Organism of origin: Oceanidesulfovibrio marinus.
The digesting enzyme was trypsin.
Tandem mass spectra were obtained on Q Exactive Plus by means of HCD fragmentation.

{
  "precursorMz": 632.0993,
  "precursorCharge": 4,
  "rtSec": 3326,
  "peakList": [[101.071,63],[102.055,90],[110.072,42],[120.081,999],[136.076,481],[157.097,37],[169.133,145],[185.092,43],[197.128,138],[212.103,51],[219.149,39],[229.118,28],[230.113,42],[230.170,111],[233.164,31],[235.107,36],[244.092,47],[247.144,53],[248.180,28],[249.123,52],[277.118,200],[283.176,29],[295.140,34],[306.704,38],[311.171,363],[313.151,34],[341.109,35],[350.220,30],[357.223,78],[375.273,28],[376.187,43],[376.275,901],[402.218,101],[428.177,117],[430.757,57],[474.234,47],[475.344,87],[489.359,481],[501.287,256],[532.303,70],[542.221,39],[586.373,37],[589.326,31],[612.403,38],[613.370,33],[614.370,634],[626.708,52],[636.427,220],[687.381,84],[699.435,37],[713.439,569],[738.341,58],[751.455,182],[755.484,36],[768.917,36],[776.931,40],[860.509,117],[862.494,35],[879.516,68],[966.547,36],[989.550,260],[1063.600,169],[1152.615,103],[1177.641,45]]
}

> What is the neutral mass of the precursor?
2524.368 Da = 4 × (m/z − 1.00728).

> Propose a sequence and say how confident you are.
[TMT6plex]-GDVIVFEYPVNPSQDFIK[TMT6plex]
Certainty: 0.99

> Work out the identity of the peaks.
101.071 is immonium Q | 102.055 is immonium E | 120.081 is immonium F | 136.076 is immonium Y | 157.097 is int(PS-CO) | 169.133 is int(PV-CO) | 185.092 is int(PS) | 197.128 is int(PV) | 212.103 is int(NP) | 219.149 is int(VF-CO) | 230.170 is whole tag | 244.092 is int(QD) | 247.144 is int(VF) | 249.123 is int(FE-CO) | 277.118 is int(FE) | 295.140 is int(PSQ-H2O) | 311.171 is int(PVN) | 313.151 is int(PSQ) | 376.187 is int(VFE) | 376.275 is y1+ | 402.218 is b2+ | 428.177 is int(PSQD) | 474.234 is int(YPVN) | 489.359 is y2+ | 501.287 is b3+ | 532.303 is y7++ | 586.373 is a4+ | 589.326 is y8++ | 614.370 is b4+ | 636.427 is y3+ | 687.381 is y10++ | 713.439 is b5+ | 751.455 is y4+ | 768.917 is y11++ | 860.509 is b6+ | 862.494 is y5-NH3+ | 879.516 is y5+ | 966.547 is y6+ | 989.550 is b7+ | 1063.600 is y7+ | 1152.615 is b8+ | 1177.641 is y8+

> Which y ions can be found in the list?
y1, y2, y3, y4, y5, y6, y7, y8, y10 and y11.

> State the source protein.
Signal peptidase I (lepB, A0A6P1ZBY3), residues 78 to 95.

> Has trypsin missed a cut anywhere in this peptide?
There are none.

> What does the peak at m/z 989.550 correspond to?
m/z 989.550 is assigned as b7+, that is, the first 7 residues (GDVIVFE), charge 1+.